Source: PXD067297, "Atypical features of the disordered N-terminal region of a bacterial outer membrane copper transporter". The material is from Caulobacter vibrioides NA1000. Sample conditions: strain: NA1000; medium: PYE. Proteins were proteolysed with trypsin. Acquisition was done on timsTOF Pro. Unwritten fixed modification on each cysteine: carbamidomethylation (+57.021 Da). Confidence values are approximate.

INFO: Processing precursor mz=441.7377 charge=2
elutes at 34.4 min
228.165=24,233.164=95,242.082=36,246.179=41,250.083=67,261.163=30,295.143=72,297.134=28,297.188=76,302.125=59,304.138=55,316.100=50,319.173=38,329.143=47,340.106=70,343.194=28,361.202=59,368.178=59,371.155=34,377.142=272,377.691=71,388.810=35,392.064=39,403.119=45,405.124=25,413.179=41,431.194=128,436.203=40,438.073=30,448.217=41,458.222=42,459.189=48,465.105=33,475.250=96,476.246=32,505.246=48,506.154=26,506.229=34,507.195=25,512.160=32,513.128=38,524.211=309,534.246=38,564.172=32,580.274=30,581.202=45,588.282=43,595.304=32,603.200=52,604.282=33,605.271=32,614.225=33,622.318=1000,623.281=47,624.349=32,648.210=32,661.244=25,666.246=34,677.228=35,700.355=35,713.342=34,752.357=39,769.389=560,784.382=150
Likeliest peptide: LFFNDVK
Match confidence: confident, 98%
Calculated mass: 881.4647 Da
Precursor mass error: -4.4 ppm
Intensity explained: 56%
Bond coverage: 5 of 6
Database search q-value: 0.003
Species: Caulobacter vibrioides
Cleavage: one end was not made by the enzyme
Order taken from the database: V6-K7
Fragment assignments: 246.179 [y2+]; 361.202 [y3+]; 475.250 [y4+]; 622.318 [y5+]; 769.389 [y6+]; 261.163 [b2+]; 343.194 [y3-H2O+]; 458.222 [y4-NH3+]; 752.357 [y6-NH3+]; 505.246 [b4-NH3+]; 233.164 [a2+]; 295.143 [int(FF)]; 329.143 [int(NDV)]; 377.142 [int(FND)]; 524.211 [int(FFND)]